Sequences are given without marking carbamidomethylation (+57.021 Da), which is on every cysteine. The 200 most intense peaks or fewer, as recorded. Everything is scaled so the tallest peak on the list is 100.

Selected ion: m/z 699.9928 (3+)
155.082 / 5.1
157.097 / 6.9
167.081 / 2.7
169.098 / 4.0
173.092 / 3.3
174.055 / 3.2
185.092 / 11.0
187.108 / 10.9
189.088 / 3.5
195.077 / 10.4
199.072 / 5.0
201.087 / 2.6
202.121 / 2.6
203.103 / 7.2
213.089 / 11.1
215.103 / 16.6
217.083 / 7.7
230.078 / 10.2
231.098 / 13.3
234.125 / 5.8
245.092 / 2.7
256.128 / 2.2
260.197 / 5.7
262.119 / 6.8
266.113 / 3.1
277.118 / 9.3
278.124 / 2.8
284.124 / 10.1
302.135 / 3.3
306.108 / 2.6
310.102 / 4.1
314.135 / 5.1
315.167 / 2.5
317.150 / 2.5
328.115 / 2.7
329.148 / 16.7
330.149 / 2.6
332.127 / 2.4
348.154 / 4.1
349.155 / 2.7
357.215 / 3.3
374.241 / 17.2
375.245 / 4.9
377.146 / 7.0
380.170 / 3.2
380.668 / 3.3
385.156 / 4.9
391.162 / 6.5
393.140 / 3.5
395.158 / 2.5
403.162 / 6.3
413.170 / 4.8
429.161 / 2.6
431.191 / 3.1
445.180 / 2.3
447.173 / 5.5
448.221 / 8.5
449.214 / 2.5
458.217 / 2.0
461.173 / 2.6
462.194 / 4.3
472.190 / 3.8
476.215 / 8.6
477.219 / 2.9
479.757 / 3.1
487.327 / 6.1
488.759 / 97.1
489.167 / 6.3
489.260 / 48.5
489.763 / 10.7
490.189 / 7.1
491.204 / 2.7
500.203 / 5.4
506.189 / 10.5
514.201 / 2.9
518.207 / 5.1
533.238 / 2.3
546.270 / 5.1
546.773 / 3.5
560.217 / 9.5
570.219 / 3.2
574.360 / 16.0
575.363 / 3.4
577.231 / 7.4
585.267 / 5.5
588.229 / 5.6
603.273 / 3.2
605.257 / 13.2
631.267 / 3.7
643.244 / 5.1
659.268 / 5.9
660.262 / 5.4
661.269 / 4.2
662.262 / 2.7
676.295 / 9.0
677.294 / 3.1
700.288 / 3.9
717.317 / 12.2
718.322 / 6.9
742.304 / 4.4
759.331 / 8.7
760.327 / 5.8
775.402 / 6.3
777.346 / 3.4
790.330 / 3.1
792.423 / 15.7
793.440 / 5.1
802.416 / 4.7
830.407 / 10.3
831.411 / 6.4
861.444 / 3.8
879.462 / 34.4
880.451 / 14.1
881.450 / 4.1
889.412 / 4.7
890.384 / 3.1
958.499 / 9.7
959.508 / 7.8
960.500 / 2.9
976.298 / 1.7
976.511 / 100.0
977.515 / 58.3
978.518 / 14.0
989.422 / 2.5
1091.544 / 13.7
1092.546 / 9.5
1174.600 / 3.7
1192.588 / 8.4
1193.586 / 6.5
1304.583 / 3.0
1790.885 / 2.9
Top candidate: VDNFEATETDPSW[Dioxidation]SINIK (90%)
Share of listed intensity explained: 77%
Cleavages seen: 15 of 17
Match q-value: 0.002
From protein: Vitellogenin-6 (BV898_04117, A0A1W0X3L9)
Species: Hypsibius exemplaris
Order not fixed by the main ion series: V1-D2, I17-K18
Interpreted peaks:
mz,ion
976.511,y8
488.759,y8²⁺
977.515,y8+i
489.260,y8²⁺+i
879.462,y7
374.241,y3
329.148,b3
215.103,b2
574.360,y5
792.423,y6
978.518,y8+2i
1091.544,y9
231.098,TE internal
605.257,b5
717.317,PSW[Dioxidation]SIN internal
213.089,DP internal
185.092,PS internal
187.108,a2
489.763,y8²⁺+2i
506.189,DNFE internal
230.078,DN internal
284.124,EAT-H2O internal
958.499,y8-H2O
1092.546,y9+i
277.118,FE internal
676.295,b6
759.331,b7-H2O
476.215,b4
448.221,a4
1192.588,y10
959.508,y8-H2O+i
217.083,TD internal
203.103,TE-CO internal
377.146,DNF internal
157.097,PS-CO internal
718.322,PSW[Dioxidation]SIN internal+i
262.119,NF internal
391.162,NFE internal
1193.586,y10+i
403.162,PSW[Dioxidation] internal
775.402,y6-NH3
487.327,y4
659.268,b6-NH3
234.125,NF-CO internal
260.197,y2
588.229,b5-NH3
447.173,TETD internal
546.270,y9²⁺
155.082,AT-H2O internal
314.135,TDP internal
199.072,TD-H2O internal
375.245,y3+i
348.154,FEA internal
861.444,y7-H2O
189.088,TD-CO internal
546.773,y9²⁺+i
393.140,SW[Dioxidation]S internal
575.363,y5+i
777.346,b7
302.135,EAT internal
173.092,AT internal
357.215,y3-NH3
677.294,b6+i
479.757,y8-H2O²⁺
477.219,b4+i
278.124,FE internal+i
167.081,PS-H2O internal
330.149,FEA-H2O internal
201.087,EA internal
306.108,SW[Dioxidation] internal
315.167,SIN internal
989.422,b9-H2O
533.238,W[Dioxidation]SIN internal

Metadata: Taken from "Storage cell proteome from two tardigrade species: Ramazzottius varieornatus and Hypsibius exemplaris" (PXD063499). Organisms in this study: Ramazzottius varieornatus and Hypsibius exemplaris. Experimental condition: material: storage cells; treatment: starved 48 h. The protein sample was treated with trypsin for digestion. How were the spectra acquired? On Orbitrap Exploris 480, using HCD.